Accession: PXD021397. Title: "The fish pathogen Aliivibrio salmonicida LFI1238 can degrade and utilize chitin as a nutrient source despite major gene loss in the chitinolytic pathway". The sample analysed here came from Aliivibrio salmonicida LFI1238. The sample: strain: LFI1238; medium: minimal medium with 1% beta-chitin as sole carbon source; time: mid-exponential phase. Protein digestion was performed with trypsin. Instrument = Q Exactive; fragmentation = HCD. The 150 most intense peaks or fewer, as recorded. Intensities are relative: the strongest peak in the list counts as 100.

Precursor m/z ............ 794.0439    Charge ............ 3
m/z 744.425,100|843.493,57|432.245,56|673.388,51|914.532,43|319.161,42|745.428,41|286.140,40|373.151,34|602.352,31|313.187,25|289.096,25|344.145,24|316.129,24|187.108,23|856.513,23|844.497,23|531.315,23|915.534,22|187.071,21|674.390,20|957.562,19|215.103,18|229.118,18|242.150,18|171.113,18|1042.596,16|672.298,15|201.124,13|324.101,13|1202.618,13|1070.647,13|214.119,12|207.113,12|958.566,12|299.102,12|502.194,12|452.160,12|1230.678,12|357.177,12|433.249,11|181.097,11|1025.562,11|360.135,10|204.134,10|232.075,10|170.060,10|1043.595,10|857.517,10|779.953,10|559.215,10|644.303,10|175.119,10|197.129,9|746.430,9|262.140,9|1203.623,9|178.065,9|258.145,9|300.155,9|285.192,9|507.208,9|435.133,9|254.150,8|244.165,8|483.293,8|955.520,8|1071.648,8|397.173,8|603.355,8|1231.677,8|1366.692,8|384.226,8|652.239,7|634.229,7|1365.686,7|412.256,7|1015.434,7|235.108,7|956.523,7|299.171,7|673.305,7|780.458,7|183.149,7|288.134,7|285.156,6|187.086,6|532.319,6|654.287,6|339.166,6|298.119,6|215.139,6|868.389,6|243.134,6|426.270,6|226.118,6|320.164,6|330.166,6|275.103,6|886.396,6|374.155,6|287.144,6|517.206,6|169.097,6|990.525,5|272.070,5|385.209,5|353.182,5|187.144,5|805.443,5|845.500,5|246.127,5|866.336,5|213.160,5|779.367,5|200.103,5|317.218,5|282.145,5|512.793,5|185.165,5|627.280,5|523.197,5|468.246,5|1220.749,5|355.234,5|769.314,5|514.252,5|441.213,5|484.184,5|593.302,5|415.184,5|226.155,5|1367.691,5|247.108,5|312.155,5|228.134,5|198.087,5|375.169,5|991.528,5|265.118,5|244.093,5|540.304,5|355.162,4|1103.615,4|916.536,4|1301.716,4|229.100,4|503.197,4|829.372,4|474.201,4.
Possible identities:
#1 GEWEGIDVEYC(cam)QAVAAAVLGDK (secure)
Modifications: carbamidomethylation on C11; Theoretical neutral mass: 2379.1053 Da; From protein: General L-amino acid-binding periplasmic protein (aapJ, B6EHS9); Residues: 57-78; Organism: Aliivibrio salmonicida; Measured neutral mass: 2379.110 Da; Stretches of unproven order: G1-E2, D7-V8, D21-K22
Peak labels:
m/z 262.140: y2+ +DK
m/z 319.161: y3+ +G
m/z 432.245: y4+ +L
m/z 531.315: y5+ +V
m/z 602.352: y6+ +A
m/z 673.388: y7+ +A
m/z 744.425: y8+ +A
m/z 843.493: y9+ +V
m/z 914.532: y10+ +A
m/z 1042.596: y11+ +Q
m/z 1202.618: y12+ +C(cam)
m/z 1365.686: y13+ +Y
m/z 187.071: b2+ +GE
m/z 373.151: b3+ +W
m/z 502.194: b4+ +E
m/z 559.215: b5+ +G
m/z 672.298: b6+ +I
m/z 886.396: b8+ +DV
m/z 1015.434: b9+ +E
m/z 1025.562: y11-NH3+
m/z 512.793: y11-H2O++
m/z 593.302: y12-NH3++
m/z 484.184: b4-H2O+
m/z 654.287: b6-H2O+
m/z 769.314: b7-H2O+
m/z 868.389: b8-H2O+
m/z 474.201: a4+
m/z 644.303: a6+
m/z 171.113: int GI
m/z 185.165: int VL-CO
m/z 187.108: int DV-CO
m/z 200.103: int QA
m/z 201.124: int ID-CO
m/z 213.160: int VL
m/z 214.119: int AAA
m/z 215.103: int DV
m/z 229.118: int ID
m/z 242.150: int AVA
m/z 282.145: int EGI-H2O
m/z 286.140: int GID
m/z 288.134: int EW-CO
m/z 289.096: int C(cam)Q
m/z 298.119: int EW-H2O
m/z 299.171: int QAV
m/z 300.155: int EGI
m/z 313.187: int AVAA
m/z 316.129: int EW
m/z 324.101: int YC(cam)
m/z 344.145: int DVE
m/z 355.234: int AAVL
m/z 360.135: int C(cam)QA
m/z 385.209: int GIDV
m/z 415.184: int EGID
m/z 452.160: int YC(cam)Q
m/z 507.208: int DVEY
m/z 523.197: int YC(cam)QA
m/z 287.144: int GID isotope
m/z 320.164: y3+ isotope
m/z 374.155: b3+ isotope
m/z 433.249: y4+ isotope
m/z 503.197: b4+ isotope
m/z 532.319: y5+ isotope
m/z 603.355: y6+ isotope
m/z 673.305: b6+ isotope
m/z 674.390: y7+ isotope
m/z 745.428: y8+ isotope
m/z 746.430: y8+ 2nd isotope
m/z 844.497: y9+ isotope
m/z 845.500: y9+ 2nd isotope
m/z 915.534: y10+ isotope
m/z 916.536: y10+ 2nd isotope
m/z 1043.595: y11+ isotope
m/z 1203.623: y12+ isotope
m/z 1366.692: y13+ isotope
m/z 1367.691: y13+ 2nd isotope